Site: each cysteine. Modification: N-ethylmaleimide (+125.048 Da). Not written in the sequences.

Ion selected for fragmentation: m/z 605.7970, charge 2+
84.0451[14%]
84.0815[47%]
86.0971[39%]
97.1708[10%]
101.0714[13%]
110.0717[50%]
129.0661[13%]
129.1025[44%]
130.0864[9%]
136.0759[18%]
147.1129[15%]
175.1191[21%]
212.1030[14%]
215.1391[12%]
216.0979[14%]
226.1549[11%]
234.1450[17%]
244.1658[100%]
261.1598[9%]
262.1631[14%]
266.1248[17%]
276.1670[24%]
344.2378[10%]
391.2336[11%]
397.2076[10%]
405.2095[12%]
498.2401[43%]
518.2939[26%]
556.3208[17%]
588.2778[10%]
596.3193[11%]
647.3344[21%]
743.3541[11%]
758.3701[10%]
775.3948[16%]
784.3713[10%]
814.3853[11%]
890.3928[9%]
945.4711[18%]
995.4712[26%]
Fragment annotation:
147.1129 → y1 +K
234.1450 → y2 +S
397.2076 → y3 +Y
945.4711 → y8
266.1248 → b2 +HQ
814.3853 → b7
129.1025 → y1-H2O
130.0864 → y1-NH3
84.0451 → imm Q-NH3
84.0815 → imm K-NH3
86.0971 → imm L/I
101.0714 → imm Q
110.0717 → imm H
136.0759 → imm Y
Suggested sequence: HQSFSNLYSK
Confidence: 0.90
Chemical formula: C54H79N15O17 | Precursor error: +1.3 ppm | Intensity explained: 40% | Cleavages seen: 4 of 9 | Species: Drosophila melanogaster | Residues the ladder does not order: H1-Q2, S3-L7

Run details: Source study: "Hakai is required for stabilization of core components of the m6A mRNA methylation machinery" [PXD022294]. The sample analysed here came from Drosophila melanogaster. Sample details: strain: S2R+; material: cells; genotype: control knockdown (lacZ dsRNA). The protein sample was treated with trypsin for digestion. Note that the data were acquired on Q Exactive Plus with HCD fragmentation.